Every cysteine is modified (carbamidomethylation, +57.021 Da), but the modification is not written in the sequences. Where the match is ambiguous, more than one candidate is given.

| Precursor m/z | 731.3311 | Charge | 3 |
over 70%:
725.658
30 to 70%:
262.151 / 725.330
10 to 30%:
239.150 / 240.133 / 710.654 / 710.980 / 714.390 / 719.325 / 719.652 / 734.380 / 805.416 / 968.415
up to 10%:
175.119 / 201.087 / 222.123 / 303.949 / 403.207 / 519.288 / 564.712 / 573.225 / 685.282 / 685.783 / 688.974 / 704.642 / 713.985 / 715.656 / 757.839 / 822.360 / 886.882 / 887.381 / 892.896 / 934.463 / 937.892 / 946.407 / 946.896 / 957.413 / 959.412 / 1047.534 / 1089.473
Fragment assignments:
* 175.12 = y1
* 201.09 = internal EA
* 239.15 = b2-H2O
* 240.13 = b2-NH3
* 262.15 = y2
* 403.21 = y7^2
* 519.29 = y4
* 564.71 = b9-NH3^2
* 573.23 = b9^2
* 685.28 = b11-H2O^2
* 685.78 = b11-NH3^2
* 725.33 = precursor-H2O^3
* 725.66 = precursor-NH3^3
* 734.38 = y6
* 757.84 = y13^2
* 805.42 = y7
* 822.36 = y14^2
* 886.88 = y15^2
* 887.38 = y15^2 13C
* 892.90 = b15-NH3^2
* 934.46 = y8
* 957.41 = b16-NH3^2
* 959.41 = y16-H2O^2
* 968.42 = y16^2
* 1047.53 = y9
Proposed peptides: {"QKYEETQAELEASQKESR plus a calcium ion in place of two protons (+37.947 Da), site not determined": "fairly high"}
Observed mass: 2190.971 Da

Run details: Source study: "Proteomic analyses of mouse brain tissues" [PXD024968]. Species: Mus musculus. enzyme=trypsin. Note that the data were acquired on Q Exactive HF with HCD fragmentation.